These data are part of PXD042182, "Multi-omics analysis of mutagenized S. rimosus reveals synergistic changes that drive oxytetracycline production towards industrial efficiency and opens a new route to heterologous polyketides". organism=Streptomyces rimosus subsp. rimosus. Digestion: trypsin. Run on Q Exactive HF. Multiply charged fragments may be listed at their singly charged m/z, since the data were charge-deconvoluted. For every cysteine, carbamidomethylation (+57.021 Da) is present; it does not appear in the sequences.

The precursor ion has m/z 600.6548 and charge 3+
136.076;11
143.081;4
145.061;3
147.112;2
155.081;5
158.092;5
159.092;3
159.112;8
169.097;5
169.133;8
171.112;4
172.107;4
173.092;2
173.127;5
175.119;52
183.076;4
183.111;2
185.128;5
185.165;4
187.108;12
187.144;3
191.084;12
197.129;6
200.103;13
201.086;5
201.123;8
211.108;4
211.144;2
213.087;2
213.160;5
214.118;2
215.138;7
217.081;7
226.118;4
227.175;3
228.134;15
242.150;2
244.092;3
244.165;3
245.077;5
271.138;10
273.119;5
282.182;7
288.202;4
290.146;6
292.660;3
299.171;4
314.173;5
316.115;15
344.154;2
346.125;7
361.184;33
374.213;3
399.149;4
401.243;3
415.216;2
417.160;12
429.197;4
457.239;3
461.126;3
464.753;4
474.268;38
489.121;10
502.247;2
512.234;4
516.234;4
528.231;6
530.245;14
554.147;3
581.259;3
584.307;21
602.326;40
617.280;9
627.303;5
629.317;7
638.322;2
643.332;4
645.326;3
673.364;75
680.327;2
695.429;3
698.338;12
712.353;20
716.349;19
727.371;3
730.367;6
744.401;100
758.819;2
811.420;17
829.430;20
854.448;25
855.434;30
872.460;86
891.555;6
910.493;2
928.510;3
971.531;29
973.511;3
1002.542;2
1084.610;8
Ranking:
1) VSITDEALVQAAQLADR 99%
Modifications: none; Elemental formula: C76H130N22O28; Calculated monoisotopic mass: 1798.9425 Da; Precursor error: +0.0 ppm; Explained intensity: 78%; Protein: ATP-dependent Clp protease ATP-binding subunit ClpC1 (clpC4, A0ABY3Z1N9); Residues: 368-384; Organism: Streptomyces rimosus; Order taken from the database: V1-S2, I3-T4, D5-A7
Assignments: {"internal AA": 143.08, "y1-NH3": 158.09, "a2": 159.11, "b2-H2O": 169.10, "internal QA-CO": 172.11, "internal EA-CO": 173.09, "internal SI-CO": 173.13, "y1": 175.12, "internal EA-H2O": 183.08, "internal AL": 185.13, "internal LV-CO": 185.17, "b2": 187.11, "internal IT-CO": 187.14, "internal IT-H2O": 197.13, "internal QA": 200.10, "internal EA": 201.09, "internal SI": 201.12, "internal LV": 213.16, "internal IT": 215.14, "internal TD": 217.08, "internal VQ": 228.13, "internal QL": 242.15, "internal DE": 245.08, "internal QAA": 271.14, "y2-NH3": 273.12, "b3-H2O": 282.18, "y2": 290.15, "y5-H2O++": 292.66, "internal VQA": 299.17, "internal EAL": 314.17, "internal DEA": 316.12, "y3-NH3": 344.15, "internal TDE": 346.13, "y3": 361.18, "b4": 401.24, "internal TDEA": 417.16, "internal DEAL": 429.20, "y4-NH3": 457.24, "y4": 474.27, "y5": 602.33, "b6-H2O": 627.30, "y6": 673.36, "b7-H2O": 698.34, "b7": 716.35, "y7-NH3": 727.37, "y7": 744.40, "b8-H2O": 811.42, "b8": 829.43, "y8-H2O": 854.45, "y8-NH3": 855.43, "y8": 872.46, "b9-H2O": 910.49, "y9": 971.53, "y10": 1084.61}